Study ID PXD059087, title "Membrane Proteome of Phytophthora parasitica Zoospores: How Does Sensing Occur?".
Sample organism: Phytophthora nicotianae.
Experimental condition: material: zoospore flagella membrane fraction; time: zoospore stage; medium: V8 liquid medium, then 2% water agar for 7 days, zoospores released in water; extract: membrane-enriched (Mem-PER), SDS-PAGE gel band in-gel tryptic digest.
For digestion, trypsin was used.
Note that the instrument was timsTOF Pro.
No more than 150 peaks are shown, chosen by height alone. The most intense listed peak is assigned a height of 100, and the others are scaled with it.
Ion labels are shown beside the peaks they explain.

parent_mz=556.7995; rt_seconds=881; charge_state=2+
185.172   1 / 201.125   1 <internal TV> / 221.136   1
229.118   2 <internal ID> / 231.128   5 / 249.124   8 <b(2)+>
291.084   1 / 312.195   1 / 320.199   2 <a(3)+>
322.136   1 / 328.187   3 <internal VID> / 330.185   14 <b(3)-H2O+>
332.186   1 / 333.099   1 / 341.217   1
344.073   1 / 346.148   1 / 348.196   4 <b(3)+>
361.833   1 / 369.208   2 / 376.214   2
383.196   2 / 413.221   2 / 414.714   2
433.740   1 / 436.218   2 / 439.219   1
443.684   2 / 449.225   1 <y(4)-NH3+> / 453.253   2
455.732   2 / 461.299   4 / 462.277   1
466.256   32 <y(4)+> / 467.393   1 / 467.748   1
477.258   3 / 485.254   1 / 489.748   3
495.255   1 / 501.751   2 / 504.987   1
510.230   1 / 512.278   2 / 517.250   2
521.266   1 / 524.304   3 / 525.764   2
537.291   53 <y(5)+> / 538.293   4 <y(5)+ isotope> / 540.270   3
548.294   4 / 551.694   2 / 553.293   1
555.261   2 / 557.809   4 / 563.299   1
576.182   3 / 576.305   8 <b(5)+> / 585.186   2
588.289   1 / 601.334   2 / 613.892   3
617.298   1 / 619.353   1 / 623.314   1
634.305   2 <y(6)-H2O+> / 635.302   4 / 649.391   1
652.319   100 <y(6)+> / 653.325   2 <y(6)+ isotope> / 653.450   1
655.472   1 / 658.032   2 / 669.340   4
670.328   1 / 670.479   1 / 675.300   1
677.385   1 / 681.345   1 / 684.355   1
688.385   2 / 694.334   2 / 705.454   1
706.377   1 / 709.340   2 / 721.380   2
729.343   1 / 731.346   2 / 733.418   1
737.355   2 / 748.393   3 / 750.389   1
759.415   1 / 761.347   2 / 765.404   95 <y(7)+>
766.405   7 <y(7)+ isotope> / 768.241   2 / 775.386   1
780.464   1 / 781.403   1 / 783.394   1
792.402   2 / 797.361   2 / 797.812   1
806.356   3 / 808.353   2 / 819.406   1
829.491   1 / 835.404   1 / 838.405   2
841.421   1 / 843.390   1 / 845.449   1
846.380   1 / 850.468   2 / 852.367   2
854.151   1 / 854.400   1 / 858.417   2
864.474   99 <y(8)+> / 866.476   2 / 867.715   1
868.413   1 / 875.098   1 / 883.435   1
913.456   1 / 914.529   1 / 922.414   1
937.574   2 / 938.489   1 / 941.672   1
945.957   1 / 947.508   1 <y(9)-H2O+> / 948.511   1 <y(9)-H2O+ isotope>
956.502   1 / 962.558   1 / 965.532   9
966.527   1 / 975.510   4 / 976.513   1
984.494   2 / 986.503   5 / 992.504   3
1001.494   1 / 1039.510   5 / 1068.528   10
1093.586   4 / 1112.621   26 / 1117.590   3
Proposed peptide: FTVIDAPGHR
Est. probability: 99%
Other contenders: n/a
Calculated monoisotopic mass: 1111.5774 Da | Precursor error: +6.3 ppm | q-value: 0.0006 | Specificity: one end was not made by the enzyme | Stretches of unproven order: F1-T2, P7-R10